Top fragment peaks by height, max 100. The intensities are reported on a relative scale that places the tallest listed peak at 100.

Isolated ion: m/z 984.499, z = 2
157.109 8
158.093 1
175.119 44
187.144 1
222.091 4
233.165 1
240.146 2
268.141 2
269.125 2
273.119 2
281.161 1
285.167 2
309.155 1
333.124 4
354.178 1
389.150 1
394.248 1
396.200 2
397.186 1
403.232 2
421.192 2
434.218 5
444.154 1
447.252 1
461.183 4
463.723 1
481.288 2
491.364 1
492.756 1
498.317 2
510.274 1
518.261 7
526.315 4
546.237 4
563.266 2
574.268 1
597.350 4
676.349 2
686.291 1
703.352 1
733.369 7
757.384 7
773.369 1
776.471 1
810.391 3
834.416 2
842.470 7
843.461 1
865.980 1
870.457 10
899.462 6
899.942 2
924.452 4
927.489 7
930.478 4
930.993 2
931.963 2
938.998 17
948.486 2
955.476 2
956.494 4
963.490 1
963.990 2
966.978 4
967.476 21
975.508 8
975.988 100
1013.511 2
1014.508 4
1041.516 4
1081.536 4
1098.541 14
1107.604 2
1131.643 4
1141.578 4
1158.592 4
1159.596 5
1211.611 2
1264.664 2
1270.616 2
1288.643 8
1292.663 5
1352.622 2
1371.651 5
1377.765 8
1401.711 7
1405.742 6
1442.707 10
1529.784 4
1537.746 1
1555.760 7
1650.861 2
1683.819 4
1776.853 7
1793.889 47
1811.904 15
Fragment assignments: y1 +R = 175.119; y3 +LD = 403.232; y4 +C(+57.02) = 563.266; y5 +I = 676.349; y9 = 1041.516; y10 +G = 1098.541; y11 +I = 1211.611; y12 +C(+57.02) = 1371.651; y13 +A = 1442.707; y14 +I = 1555.760; y15 +Q = 1683.819; y16 +Q = 1811.904; b2 +RQ = 285.167; b4 +QI = 526.315; b5 +A = 597.350; b6 +C(+57.02) = 757.384; b7 +I = 870.457; b8 +G = 927.489; b9(2+) +G = 492.756; b10 +P = 1081.536; b12 +PN = 1292.663; b13 +I = 1405.742; b16 +C(+57.02)LD = 1793.889; y1-H2O = 157.109; y1-NH3 = 158.093; y2-NH3 = 273.119; y4-NH3 = 546.237; y6-NH3 = 773.369; y14-H2O = 1537.746; b2-NH3 = 268.141; b3-NH3 = 396.200; b9-NH3 = 967.476; b16-NH3 = 1776.853; a4 = 498.317; a7 = 842.470; a12 = 1264.664; a13 = 1377.765; prec-H2O(2+) = 975.508; prec-NH3(2+) = 975.988; PPN internal = 309.155; C(+57.02)LD internal = 389.150; a7 iso1 = 843.461
Call: RQQIAC(+57.02)IGGPPNIC(+57.02)LDR
How sure: 99%
Mods: carbamidomethylation on C6 and carbamidomethylation on C14
Chemical formula: C81H138N28O25S2
Backbone bonds with an ion: 14 of 16
Protein match: Signal transducer and activator of transcription 3 (STAT3, P40763)
Residues: 246-262
Protein's organism: Homo sapiens
Order not shown by the fragments: P11-N12, L15-D16

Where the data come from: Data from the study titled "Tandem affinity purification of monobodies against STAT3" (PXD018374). Sampled organism(s): Homo sapiens. The instrument was Q Exactive.